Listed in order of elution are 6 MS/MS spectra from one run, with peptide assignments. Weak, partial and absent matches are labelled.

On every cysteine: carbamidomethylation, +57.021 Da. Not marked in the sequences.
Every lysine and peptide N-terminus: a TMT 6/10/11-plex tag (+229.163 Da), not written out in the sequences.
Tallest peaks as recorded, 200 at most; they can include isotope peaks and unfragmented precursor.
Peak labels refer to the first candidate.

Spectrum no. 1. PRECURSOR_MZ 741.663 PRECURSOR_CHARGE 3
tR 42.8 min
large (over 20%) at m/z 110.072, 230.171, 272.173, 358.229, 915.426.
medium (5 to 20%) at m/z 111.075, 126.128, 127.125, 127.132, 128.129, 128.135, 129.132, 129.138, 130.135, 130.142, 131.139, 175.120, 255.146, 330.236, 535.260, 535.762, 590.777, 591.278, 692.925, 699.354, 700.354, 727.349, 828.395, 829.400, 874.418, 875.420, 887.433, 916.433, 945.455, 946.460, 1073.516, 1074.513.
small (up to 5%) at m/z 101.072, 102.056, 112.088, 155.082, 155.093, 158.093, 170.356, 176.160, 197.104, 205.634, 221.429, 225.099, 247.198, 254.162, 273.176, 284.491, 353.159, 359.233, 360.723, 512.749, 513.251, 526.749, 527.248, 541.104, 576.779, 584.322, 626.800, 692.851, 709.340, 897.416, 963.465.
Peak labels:
ion	m/z
y1 +R	175.12
y2 +P	272.17
b1 +Q	358.23
b3 +PE	584.32
b4 +D	699.35
b5 +E	828.40
b6 +S	915.43
b7²⁺ +H	526.75
b8²⁺ +Q	590.78
y1-NH3	158.09
y2-H2O	254.16
y2-NH3	255.15
y7-H3PO4	727.35
y8-H3PO4	874.42
y9-H3PO4	945.46
y10-H3PO4	1073.52
b6-H2O	897.42
a1	330.24
a6	887.43
int(SH-CO)	197.10
int(SH)	225.10
int(SHQ)	353.16
immonium Q	101.07
immonium E	102.06
immonium H	110.07
immonium R-NH3	112.09
intact tag	230.17
tag reporter	126.13
tag reporter	127.13
tag reporter	127.13
tag reporter	128.13
tag reporter	128.14
tag reporter	129.13
tag reporter	129.14
tag reporter	130.14
tag reporter	130.14
tag reporter	131.14
immonium H isotope	111.08
y2 isotope	273.18
b1 isotope	359.23
b7²⁺ isotope	527.25
b8²⁺ isotope	591.28
b4 isotope	700.35
b5 isotope	829.40
y8-H3PO4 isotope	875.42
b6 isotope	916.43
y9-H3PO4 isotope	946.46
y10-H3PO4 isotope	1074.51
Suggested sequence: QPEDESHQAFSQNGS(+79.97)PR
Match confidence: 0.95
Competing matches: QPEDESHQAFS(+79.97)QNGSPR, 0.05
PTMs: phosphorylation on S15
Elemental formula: C86[13C]4H137N27[15N]O36P
Residues whose order the peaks leave open: P2-E3, A9-S15

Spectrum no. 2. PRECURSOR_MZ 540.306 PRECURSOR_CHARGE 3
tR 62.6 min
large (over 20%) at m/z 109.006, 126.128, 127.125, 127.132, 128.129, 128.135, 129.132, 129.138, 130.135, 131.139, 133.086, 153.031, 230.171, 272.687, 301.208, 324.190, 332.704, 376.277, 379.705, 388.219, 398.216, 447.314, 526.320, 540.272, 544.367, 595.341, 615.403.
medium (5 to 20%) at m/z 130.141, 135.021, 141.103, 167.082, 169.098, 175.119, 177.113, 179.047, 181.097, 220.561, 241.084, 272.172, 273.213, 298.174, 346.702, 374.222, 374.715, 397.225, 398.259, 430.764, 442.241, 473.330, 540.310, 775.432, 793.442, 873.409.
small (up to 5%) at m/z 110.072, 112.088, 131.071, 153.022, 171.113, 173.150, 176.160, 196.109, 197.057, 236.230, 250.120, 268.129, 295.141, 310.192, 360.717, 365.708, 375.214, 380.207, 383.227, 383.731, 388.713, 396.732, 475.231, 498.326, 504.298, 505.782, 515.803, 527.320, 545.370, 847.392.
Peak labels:
ion	m/z
y1 +K	376.28
y2 +A	447.31
y3 +P	544.37
y3²⁺	272.69
y4 +A	615.40
b1 +A	301.21
b2 +P	398.26
b3 +Q	526.32
b4-H3PO4	595.34
b6-H3PO4	793.44
b6-H2O	873.41
a1	273.21
a3	498.33
int(PTLA)	383.23
intact tag	230.17
tag reporter	126.13
tag reporter	127.13
tag reporter	127.13
tag reporter	128.13
tag reporter	128.14
tag reporter	129.13
tag reporter	129.14
tag reporter	130.14
tag reporter	130.14
tag reporter	131.14
b3 isotope	527.32
y3 isotope	545.37
Suggested sequence: APQS(+79.97)PTLAPAK
Match confidence: 0.99
PTMs: phosphorylation on S4
Elemental formula: C64[13C]8H122N15[15N]2O22P
Residues whose order the peaks leave open: S4-L7

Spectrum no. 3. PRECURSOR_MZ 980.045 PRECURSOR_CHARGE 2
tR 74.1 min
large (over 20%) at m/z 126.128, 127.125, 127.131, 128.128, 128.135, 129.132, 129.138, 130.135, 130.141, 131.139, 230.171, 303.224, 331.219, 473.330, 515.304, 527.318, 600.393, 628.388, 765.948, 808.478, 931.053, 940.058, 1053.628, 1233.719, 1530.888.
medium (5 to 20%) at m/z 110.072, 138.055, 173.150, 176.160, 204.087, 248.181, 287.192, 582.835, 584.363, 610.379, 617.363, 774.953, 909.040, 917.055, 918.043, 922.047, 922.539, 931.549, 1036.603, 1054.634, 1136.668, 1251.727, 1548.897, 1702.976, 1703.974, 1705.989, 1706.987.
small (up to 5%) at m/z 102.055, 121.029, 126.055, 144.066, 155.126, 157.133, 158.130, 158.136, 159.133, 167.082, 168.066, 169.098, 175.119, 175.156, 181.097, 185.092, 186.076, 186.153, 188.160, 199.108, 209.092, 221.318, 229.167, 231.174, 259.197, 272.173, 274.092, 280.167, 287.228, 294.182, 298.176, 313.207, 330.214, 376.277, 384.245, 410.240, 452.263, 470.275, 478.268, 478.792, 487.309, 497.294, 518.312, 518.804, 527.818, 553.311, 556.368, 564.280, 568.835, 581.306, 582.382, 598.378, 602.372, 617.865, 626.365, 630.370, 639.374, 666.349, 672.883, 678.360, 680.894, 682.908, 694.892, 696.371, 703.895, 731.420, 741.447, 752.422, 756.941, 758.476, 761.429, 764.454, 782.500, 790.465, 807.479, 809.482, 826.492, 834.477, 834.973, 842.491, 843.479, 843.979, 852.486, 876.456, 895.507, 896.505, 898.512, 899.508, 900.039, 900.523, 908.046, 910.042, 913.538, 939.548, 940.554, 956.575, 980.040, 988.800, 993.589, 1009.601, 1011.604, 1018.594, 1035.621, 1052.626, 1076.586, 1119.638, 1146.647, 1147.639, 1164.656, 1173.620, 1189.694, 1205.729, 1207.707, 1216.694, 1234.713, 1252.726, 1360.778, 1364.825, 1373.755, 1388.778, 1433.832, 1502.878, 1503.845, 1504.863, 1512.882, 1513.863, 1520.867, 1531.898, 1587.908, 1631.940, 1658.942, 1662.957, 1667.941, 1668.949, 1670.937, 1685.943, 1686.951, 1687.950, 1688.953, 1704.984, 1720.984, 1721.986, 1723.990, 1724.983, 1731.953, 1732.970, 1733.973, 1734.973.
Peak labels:
ion	m/z
y1 +K	376.28
y2 +P	473.33
y3 +E	602.37
y4 +R	758.48
y6 +PT	956.58
y6²⁺	478.79
y7 +P	1053.63
y7²⁺	527.32
y9²⁺ +PT(+79.97)	666.35
b1 +T	331.22
b3 +PS	515.30
b4 +L	628.39
y3-H2O	584.36
y4-NH3	741.45
y5-NH3	842.49
y6-NH3	939.55
y6-NH3²⁺	470.28
y7-H2O	1035.62
y7-NH3	1036.60
y7-H2O²⁺	518.31
y7-NH3²⁺	518.80
y8-H3PO4	1136.67
y8-H3PO4²⁺	568.84
y9-H3PO4	1233.72
y9-H3PO4²⁺	617.36
y11-H3PO4	1433.83
y12-H3PO4	1530.89
y12-H3PO4²⁺	765.95
b3-H2O	497.29
b4-H2O	610.38
b6-H3PO4	808.48
b10-H3PO4²⁺	630.37
b11-H3PO4	1388.78
b11-H3PO4²⁺	694.89
a1	303.22
a3	487.31
a4	600.39
parent-H3PO4²⁺	931.05
parent²⁺	980.04
int(PS-H2O)	167.08
int(PT-H2O)	181.10
int(PS)	185.09
int(PT)	199.11
int(PSL-H2O)	280.17
int(PSL)	298.18
int(PPTR)	452.26
int(PPTRE)	581.31
int(PPTREP)	678.36
immonium E	102.06
intact tag	230.17
tag reporter	126.13
tag reporter	127.13
tag reporter	127.13
tag reporter	128.13
tag reporter	128.14
tag reporter	129.13
tag reporter	129.14
tag reporter	130.14
tag reporter	130.14
tag reporter	131.14
intact tag isotope	231.17
y7²⁺ isotope	527.82
y9-H3PO4²⁺ isotope	617.87
b6-H3PO4 isotope	809.48
parent-H3PO4²⁺ isotope	931.55
y6-NH3 isotope	940.55
y7 isotope	1054.63
y9-H3PO4 isotope	1234.71
y12-H3PO4 isotope	1531.90
Suggested sequence: TPSLPT(+79.97)PPTREPK
Match confidence: 0.99
PTMs: phosphorylation on T6
Elemental formula: C79[13C]8H146N19[15N]2O27P
Residues whose order the peaks leave open: P2-S3, P5-T6, P8-T9

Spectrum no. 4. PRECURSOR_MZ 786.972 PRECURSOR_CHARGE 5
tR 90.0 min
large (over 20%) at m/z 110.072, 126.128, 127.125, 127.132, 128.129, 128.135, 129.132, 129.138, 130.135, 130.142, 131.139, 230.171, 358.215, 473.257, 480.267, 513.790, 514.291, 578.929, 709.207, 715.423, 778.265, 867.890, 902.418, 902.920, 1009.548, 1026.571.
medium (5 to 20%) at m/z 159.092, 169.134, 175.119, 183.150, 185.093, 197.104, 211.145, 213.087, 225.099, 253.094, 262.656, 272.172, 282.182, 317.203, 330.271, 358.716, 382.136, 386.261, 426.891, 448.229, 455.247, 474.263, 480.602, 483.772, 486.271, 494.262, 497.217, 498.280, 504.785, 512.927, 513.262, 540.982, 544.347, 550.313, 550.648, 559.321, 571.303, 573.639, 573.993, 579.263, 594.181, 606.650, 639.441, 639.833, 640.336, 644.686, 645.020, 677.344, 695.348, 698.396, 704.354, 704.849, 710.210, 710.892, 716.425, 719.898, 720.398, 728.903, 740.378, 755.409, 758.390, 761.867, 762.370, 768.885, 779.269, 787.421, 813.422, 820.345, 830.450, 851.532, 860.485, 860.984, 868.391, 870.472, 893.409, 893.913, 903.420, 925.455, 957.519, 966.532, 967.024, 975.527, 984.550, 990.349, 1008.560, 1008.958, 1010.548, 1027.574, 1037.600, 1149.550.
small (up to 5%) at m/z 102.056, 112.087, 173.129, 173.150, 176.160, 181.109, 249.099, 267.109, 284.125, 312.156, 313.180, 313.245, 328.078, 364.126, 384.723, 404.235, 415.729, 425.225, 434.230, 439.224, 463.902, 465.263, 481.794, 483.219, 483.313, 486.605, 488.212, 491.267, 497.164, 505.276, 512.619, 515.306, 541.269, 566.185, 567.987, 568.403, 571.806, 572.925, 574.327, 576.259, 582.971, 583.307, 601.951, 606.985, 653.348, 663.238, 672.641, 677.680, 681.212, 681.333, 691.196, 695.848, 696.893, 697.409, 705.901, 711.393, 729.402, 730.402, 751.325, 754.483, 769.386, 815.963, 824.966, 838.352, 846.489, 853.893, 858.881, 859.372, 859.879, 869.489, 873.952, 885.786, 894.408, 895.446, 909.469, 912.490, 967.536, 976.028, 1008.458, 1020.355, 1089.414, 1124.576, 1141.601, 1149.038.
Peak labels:
ion	m/z
y1 +R	175.12
y2 +P	272.17
y4 +SR	515.31
y6 +SI	715.42
y6²⁺	358.22
y7 +D	830.45
y7²⁺	415.73
y8²⁺ +V	465.26
y9 +P	1026.57
y9²⁺	513.79
y10 +D	1141.60
y10²⁺	571.30
y11²⁺ +H	639.83
y11³⁺	426.89
y12²⁺ +E	704.35
y13²⁺ +D	761.87
b1 +S	317.20
b2 +S	404.24
b7²⁺	497.22
b9²⁺ +WK	768.89
b9³⁺	512.93
b11²⁺ +PL	873.95
b11³⁺	582.97
b12²⁺ +A	909.47
b12³⁺	606.65
b14³⁺ +PD	677.34
y4-NH3	498.28
y6-H2O	697.41
y6-NH3	698.40
y7-NH3	813.42
y8-NH3	912.49
y9-H2O	1008.56
y9-NH3	1009.55
y9-H2O²⁺	504.79
y9-NH3²⁺	505.28
y10-NH3	1124.58
y12-H2O²⁺	695.35
y15-H3PO4²⁺	853.89
y16-H3PO4²⁺	902.42
y18-H3PO4²⁺	1008.46
y21-H3PO4²⁺	1149.04
b3-H3PO4	473.26
b5-H2O	751.33
b6-H3PO4	758.39
b6-H2O	838.35
b7-H3PO4	895.45
b7-H3PO4²⁺	448.23
b7-H2O²⁺	488.21
b8-H3PO4²⁺	541.27
b9-H3PO4²⁺	719.90
b11-H3PO4²⁺	824.97
b12-H3PO4²⁺	860.49
b14-H3PO4²⁺	966.53
int(PL-CO)	183.15
int(PD-CO)	185.09
int(SH-CO)	197.10
int(PL)	211.15
int(PD)	213.09
int(SH)	225.10
int(EH-H2O)	249.10
int(HD)	253.09
int(EH)	267.11
int(PLA)	282.18
int(APD)	284.13
int(DPV)	312.16
int(DEH-H2O)	364.13
int(DEH)	382.14
int(PLAPD)	494.26
int(DDEH)	497.16
int(WK)	544.35
int(KPL)	568.40
int(KPLA)	639.44
int(WKPL)	754.48
immonium E	102.06
immonium H	110.07
immonium R-NH3	112.09
immonium W	159.09
intact tag	230.17
tag reporter	126.13
tag reporter	127.13
tag reporter	127.13
tag reporter	128.13
tag reporter	128.14
tag reporter	129.13
tag reporter	129.14
tag reporter	130.14
tag reporter	130.14
tag reporter	131.14
y6²⁺ isotope	358.72
b3-H3PO4 isotope	474.26
b9³⁺ isotope	513.26
y9²⁺ isotope	514.29
y10²⁺ isotope	571.81
b11³⁺ isotope	583.31
b12³⁺ isotope	606.99
y11²⁺ isotope	640.34
b14³⁺ isotope	677.68
y12-H2O²⁺ isotope	695.85
y12²⁺ isotope	704.85
y6 isotope	716.43
b9-H3PO4²⁺ isotope	720.40
y13²⁺ isotope	762.37
b9²⁺ isotope	769.39
b12-H3PO4²⁺ isotope	860.98
y16-H3PO4²⁺ isotope	902.92
y16-H3PO4²⁺ 2nd isotope	903.42
y18-H3PO4²⁺ isotope	1008.96
y9-NH3 isotope	1010.55
y9 isotope	1027.57
Suggested sequence: SSS(+79.97)PTSHWKPLAPDPS(+79.97)DDEHDPVDSISRPR
Match confidence: 0.45
Competing matches: SSSPTS(+79.97)HWKPLAPDPS(+79.97)DDEHDPVDSISRPR, 0.30; SSSPT(+79.97)SHWKPLAPDPS(+79.97)DDEHDPVDSISRPR, 0.20

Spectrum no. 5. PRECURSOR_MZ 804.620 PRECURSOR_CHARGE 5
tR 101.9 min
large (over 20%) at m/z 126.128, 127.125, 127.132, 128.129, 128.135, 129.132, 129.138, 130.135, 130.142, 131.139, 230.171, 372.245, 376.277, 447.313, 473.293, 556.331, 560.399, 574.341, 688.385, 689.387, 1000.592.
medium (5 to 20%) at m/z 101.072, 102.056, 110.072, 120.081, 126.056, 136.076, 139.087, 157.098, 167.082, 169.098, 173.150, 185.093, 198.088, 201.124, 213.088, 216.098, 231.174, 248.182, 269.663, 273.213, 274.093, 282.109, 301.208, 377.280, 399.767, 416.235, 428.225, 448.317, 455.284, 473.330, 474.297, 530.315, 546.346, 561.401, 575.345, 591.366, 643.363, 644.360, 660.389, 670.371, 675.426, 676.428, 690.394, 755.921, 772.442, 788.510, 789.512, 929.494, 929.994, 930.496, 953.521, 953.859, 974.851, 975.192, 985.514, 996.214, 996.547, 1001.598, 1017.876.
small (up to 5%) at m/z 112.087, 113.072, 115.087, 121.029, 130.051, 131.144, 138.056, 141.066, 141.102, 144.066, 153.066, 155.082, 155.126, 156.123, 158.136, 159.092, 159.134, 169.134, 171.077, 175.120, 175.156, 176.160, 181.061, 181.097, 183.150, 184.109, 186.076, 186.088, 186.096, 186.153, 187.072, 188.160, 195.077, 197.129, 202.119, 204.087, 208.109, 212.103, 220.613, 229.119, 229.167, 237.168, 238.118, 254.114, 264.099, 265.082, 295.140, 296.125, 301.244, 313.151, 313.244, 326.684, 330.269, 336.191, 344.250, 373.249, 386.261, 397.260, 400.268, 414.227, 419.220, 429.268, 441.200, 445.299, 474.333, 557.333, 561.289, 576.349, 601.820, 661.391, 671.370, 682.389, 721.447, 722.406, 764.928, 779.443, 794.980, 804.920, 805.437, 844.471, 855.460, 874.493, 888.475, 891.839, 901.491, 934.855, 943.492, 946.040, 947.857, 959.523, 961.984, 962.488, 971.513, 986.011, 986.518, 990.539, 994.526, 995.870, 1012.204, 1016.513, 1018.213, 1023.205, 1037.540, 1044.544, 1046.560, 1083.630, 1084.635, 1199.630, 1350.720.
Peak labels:
ion	m/z
y1 +K	376.28
y2 +A	447.31
y3 +L	560.40
y4 +D	675.43
y5 +I	788.51
y7 +PD	1000.59
b1 +A	301.21
b2 +A	372.25
b3 +T	473.29
b4 +T	574.34
b5 +N	688.39
y8-H3PO4	1083.63
y17-H2O²⁺	1350.72
b3-H2O	455.28
b4-H2O	556.33
b5-H2O	670.37
a1	273.21
a2	344.25
a3	445.30
a4	546.35
a5	660.39
int(PS-CO)	157.10
int(PS-H2O)	167.08
int(NP-CO)	184.11
int(PS)	185.09
int(QG)	186.09
int(GE)	187.07
int(TN-H2O)	198.09
int(DL-CO)	201.12
int(NP)	212.10
int(PD)	213.09
int(TN)	216.10
int(DL)	229.12
int(TNP-H2O)	295.14
int(TNP)	313.15
int(PDID)	441.20
immonium Q	101.07
immonium E	102.06
immonium F	120.08
intact tag	230.17
tag reporter	126.13
tag reporter	127.13
tag reporter	127.13
tag reporter	128.13
tag reporter	128.14
tag reporter	129.13
tag reporter	129.14
tag reporter	130.14
tag reporter	130.14
tag reporter	131.14
tag reporter	131.14
int(PS) isotope	186.10
intact tag isotope	231.17
b2 isotope	373.25
y1 isotope	377.28
y2 isotope	448.32
b3 isotope	474.30
b4-H2O isotope	557.33
y3 isotope	561.40
b4 isotope	575.35
b4 2nd isotope	576.35
a5 isotope	661.39
b5-H2O isotope	671.37
y4 isotope	676.43
b5 isotope	689.39
b5 2nd isotope	690.39
y5 isotope	789.51
y7 isotope	1001.60
y8-H3PO4 isotope	1084.64
Suggested sequence: AATTNPSQGEDLKM(+15.99)DEGNFKT(+79.97)PDIDLAK
Match confidence: 0.55
Competing matches: AATTNPS(+79.97)QGEDLKM(+15.99)DEGNFKTPDIDLAK, 0.35

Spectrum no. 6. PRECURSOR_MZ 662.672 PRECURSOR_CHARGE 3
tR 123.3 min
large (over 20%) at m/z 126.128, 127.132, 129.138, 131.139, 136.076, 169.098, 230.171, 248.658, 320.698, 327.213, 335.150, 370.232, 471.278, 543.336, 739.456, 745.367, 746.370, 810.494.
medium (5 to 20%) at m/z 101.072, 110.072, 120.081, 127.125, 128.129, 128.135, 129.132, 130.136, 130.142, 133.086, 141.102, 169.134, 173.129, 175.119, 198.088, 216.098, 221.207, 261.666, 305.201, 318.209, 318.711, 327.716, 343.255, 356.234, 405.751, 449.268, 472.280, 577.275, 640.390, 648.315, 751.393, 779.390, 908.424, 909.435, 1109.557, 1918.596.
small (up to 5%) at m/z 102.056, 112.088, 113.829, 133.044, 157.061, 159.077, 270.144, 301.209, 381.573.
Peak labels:
ion	m/z
y1 +R	175.12
y2 +C	335.15
y4 +LE	577.28
y5 +A	648.32
y6 +P	745.37
y7 +Y	908.42
b1 +A	301.21
b5	779.39
b3-H3PO4	471.28
a5	751.39
immonium E	102.06
immonium R-NH3	112.09
immonium C(cam)	133.04
immonium Y	136.08
intact tag	230.17
tag reporter	126.13
tag reporter	127.13
tag reporter	127.13
tag reporter	128.13
tag reporter	128.14
tag reporter	129.13
tag reporter	129.14
tag reporter	130.14
tag reporter	130.14
tag reporter	131.14
b3-H3PO4 isotope	472.28
y6 isotope	746.37
Suggested sequence: ATS(+79.97)PLVSLYPALECR
Match confidence: 0.85
Competing matches: AT(+79.97)SPLVSLYPALECR, 0.15
PTMs: phosphorylation on S3
Elemental formula: C82[13C]4H142N20[15N]O28PS
Residues whose order the peaks leave open: T2-L5, V6-L8, L12-E13

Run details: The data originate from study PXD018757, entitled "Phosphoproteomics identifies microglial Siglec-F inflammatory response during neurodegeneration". The sample analysed here came from Mus musculus. The sample: method: TMT labelled, phosphopeptide enrichment, LC-MS/MS. Peptides were produced with trypsin as the protease. Fragmentation: HCD.